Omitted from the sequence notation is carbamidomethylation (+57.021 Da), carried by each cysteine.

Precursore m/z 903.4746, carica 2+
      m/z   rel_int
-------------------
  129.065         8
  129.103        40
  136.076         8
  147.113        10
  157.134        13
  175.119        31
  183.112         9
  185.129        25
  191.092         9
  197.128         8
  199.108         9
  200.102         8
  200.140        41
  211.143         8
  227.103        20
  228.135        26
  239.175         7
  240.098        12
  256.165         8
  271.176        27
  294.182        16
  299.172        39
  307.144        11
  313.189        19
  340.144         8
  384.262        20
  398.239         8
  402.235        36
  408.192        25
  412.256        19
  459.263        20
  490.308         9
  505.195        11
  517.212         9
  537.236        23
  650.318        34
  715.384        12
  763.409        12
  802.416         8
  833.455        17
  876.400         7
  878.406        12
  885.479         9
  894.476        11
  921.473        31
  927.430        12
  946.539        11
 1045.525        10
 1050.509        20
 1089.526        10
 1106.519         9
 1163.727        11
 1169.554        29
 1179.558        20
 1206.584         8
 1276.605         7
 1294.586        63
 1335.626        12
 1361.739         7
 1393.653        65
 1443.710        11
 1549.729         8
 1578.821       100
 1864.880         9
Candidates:
1. NLPEYDKLATGNPVFK	90%
Molecular formula: C83H128N20O25
Precursor mass error: -0.7 ppm
Species: Streptomyces rimosus
Order not fixed by the main ion series: N1-L2, P3-K7, A9-N12, P13-V14
Annotated peaks: 129.103 -> y(1)-H2O, 136.076 -> Y immonium, 147.113 -> y(1), 200.140 -> a(2), 228.135 -> b(2), 294.182 -> y(2), 490.308 -> y(4), 505.195 -> int(PEYD), 650.318 -> b(12)-NH3^2+, 833.455 -> y(8), 894.476 -> prec-H2O^2+, 946.539 -> y(9), 1578.821 -> y(14)

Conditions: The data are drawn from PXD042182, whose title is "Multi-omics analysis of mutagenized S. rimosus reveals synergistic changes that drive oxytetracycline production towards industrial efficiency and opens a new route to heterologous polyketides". The sample under study is from Streptomyces rimosus subsp. rimosus. Experimental condition: material: cells. Proteins were proteolysed with trypsin. Which instrument? Q Exactive HF. Multiply charged fragments may be listed at their singly charged m/z, since the data were charge-deconvoluted.